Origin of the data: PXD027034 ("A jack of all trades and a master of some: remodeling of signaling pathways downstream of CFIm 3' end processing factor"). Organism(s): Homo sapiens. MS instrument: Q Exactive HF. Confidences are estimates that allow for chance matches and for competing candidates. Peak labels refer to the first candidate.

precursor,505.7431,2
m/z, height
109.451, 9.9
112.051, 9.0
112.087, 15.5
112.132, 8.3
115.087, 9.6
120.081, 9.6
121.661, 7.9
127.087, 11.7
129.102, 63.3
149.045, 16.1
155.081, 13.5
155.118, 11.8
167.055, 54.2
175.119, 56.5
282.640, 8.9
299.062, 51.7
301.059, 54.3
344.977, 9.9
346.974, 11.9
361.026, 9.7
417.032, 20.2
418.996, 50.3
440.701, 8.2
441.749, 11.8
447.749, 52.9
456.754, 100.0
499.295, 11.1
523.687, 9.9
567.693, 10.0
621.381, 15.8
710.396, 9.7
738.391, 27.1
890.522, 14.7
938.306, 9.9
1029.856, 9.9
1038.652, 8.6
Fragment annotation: no assignments
Potential peptides: none found
Neutral mass: 1009.472 Da